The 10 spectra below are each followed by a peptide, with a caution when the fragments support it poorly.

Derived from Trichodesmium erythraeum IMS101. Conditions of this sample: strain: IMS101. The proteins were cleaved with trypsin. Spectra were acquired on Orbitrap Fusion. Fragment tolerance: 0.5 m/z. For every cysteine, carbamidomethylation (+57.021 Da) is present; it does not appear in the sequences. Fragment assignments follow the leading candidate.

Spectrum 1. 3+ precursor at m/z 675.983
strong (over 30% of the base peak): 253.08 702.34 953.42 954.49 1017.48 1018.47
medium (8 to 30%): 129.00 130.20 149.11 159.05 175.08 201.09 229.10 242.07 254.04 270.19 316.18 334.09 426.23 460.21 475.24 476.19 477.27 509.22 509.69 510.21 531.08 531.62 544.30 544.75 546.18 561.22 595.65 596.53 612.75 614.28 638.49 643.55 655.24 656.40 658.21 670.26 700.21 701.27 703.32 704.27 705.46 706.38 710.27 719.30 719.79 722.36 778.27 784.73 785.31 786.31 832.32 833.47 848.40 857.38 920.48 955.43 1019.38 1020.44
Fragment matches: y4 = 460.21, y7 +NEE = 832.32, b2 +VE = 229.10, b13++ = 719.30, b15++ +EE = 848.40, a2 or y2-NH3 = 201.09, prec-H2O+++ = 670.26
Ranking:
- VEFAHVEGHGMNEEELAK: 70%
- something unlisted: 30%

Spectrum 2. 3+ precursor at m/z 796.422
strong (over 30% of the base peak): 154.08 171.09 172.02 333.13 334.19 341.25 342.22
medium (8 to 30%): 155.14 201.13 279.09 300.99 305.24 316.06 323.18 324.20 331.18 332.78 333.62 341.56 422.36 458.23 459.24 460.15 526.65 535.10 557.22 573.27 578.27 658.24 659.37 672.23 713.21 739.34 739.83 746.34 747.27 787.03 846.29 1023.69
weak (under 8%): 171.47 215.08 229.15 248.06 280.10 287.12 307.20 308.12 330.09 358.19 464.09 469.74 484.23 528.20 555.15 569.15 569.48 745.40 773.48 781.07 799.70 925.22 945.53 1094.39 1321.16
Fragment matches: none
Ranking: unknown

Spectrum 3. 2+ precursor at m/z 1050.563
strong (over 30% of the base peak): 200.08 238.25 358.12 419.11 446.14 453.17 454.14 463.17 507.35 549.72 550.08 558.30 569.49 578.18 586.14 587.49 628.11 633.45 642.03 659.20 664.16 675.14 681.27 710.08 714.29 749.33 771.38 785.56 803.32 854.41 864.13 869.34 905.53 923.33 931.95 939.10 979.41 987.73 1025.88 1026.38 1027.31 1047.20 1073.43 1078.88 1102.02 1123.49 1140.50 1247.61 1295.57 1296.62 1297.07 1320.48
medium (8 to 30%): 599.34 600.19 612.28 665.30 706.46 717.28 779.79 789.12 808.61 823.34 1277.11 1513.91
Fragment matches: none
Ranking: unknown

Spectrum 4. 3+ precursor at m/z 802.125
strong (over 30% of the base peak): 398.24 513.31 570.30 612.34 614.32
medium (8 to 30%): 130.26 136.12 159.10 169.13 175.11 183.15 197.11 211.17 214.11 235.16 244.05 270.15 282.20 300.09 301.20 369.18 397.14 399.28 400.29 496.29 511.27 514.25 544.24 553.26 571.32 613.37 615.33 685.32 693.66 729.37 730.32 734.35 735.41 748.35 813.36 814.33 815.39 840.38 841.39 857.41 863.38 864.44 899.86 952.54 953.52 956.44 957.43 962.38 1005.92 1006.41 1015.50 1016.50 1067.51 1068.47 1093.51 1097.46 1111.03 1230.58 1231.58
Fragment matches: none
Ranking: no reliable match

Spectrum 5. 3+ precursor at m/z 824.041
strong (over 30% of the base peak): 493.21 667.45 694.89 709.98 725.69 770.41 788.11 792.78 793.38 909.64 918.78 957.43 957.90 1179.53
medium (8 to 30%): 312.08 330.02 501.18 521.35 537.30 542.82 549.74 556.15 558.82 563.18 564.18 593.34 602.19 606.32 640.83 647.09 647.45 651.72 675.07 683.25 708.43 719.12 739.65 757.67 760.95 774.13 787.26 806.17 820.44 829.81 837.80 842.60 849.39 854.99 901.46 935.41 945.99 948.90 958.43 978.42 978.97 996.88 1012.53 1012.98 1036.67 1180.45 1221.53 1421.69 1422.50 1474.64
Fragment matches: none
Ranking: not identified

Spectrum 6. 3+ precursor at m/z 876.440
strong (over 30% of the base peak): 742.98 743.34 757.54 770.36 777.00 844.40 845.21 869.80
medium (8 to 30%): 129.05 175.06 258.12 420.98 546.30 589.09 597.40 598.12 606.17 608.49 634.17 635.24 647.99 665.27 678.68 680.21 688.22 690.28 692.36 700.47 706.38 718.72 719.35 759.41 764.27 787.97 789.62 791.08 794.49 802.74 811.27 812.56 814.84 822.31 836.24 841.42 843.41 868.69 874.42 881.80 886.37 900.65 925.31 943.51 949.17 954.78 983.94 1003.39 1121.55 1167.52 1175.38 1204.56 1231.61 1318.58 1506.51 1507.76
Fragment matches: none
Ranking: unidentified

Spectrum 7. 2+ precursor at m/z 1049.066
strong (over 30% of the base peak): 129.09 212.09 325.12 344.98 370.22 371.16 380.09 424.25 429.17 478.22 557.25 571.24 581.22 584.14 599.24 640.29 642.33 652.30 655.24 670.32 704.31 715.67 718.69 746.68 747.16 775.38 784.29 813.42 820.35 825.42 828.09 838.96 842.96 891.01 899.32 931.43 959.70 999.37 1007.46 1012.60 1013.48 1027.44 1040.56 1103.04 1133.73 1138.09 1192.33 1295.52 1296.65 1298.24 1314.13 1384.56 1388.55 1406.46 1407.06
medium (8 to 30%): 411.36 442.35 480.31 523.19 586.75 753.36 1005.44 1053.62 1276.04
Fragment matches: none
Ranking: unidentified

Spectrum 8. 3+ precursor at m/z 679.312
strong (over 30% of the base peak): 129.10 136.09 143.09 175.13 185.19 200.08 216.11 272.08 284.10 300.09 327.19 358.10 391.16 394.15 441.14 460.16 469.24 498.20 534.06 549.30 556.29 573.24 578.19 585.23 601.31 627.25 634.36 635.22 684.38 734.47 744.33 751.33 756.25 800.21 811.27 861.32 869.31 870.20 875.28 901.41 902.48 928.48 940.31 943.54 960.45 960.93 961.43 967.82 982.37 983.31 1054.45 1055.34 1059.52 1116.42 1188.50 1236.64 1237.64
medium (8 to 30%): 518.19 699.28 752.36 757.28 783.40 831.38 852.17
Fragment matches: none
Ranking: no confident match

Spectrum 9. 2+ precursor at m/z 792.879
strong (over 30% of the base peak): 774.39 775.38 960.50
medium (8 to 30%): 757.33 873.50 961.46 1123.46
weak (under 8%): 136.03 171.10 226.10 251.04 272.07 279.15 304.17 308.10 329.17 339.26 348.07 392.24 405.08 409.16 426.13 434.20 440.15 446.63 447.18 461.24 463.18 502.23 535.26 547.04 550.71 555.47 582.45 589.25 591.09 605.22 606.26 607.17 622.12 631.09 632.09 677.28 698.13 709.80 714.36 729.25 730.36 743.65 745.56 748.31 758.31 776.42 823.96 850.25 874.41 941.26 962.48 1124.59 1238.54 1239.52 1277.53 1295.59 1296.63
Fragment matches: none
Ranking: not identified

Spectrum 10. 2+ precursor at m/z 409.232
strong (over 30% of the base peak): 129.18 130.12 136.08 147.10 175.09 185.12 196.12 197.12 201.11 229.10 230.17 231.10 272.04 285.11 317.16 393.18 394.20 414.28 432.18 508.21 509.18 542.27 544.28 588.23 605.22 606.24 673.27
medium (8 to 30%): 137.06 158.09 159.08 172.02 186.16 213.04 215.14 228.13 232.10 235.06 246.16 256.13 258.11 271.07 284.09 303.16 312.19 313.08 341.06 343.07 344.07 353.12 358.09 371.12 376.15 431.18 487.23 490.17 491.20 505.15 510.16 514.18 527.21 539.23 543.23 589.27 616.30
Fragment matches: y1 +R = 175.09, y2 +A = 246.16, y3 +F = 393.18, y4 +D = 508.21, y5 +P = 605.22, y5++ = 303.16, b2 +VI = 213.04, y1-NH3 = 158.09, y2-H2O = 228.13, y3-NH3 = 376.15, y4-NH3 = 491.20, a2 = 185.12
Ranking:
- VIPDFAR: 85%
- something unlisted: 15%
Molecular formula: C38H60N10O10 | Share of listed intensity explained: 27% | Backbone bonds with an ion: 5 of 6